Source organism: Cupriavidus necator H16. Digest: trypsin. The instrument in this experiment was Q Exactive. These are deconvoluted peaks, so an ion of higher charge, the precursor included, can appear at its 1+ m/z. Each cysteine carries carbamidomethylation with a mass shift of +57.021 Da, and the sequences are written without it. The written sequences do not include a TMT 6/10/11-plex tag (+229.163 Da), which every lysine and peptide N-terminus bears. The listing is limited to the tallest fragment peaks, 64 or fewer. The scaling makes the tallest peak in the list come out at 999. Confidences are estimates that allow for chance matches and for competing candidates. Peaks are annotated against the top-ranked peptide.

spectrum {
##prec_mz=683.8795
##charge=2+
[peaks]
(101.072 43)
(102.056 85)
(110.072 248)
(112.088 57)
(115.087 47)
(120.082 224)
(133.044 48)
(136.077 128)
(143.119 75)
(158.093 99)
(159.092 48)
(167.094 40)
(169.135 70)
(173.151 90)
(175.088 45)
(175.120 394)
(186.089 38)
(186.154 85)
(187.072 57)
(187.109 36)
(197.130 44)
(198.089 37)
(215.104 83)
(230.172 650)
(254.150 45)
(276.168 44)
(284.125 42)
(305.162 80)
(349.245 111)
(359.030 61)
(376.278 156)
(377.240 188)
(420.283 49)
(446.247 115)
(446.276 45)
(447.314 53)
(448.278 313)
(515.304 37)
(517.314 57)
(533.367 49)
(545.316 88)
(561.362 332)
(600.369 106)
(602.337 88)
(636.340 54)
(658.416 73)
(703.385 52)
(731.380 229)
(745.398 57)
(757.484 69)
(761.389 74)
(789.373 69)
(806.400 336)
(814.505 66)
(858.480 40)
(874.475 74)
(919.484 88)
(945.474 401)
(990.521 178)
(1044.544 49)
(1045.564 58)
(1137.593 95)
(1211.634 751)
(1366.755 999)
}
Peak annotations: 175.120: y(1) +R, 806.400: y(7), 919.484: y(8) +L, 990.521: y(9) +A, 377.240: b(1) +F, 448.278: b(2) +A, 561.362: b(3) +L, 658.416: b(4) +P, 757.484: b(5) +V, 814.505: b(6) +G, 158.093: y(1)-NH3, 305.162: y(2)-NH3, 789.373: y(7)-NH3, 349.245: a(1), 420.283: a(2), 533.367: a(3), 1366.755: p, 254.150: internal-PVG, 112.088: immonium R-NH3, 120.082: immonium F, 133.044: immonium C(cam), 230.172: tag ion
Peptide candidates:
1. FALPVGCAFR - near certain
Calculated monoisotopic mass: 1365.7430 Da
Explained intensity: 52%
Bond coverage: 7 of 9
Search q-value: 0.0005
From protein: Acetolactate synthase large subunit (H16_A2231, Q0K9J3)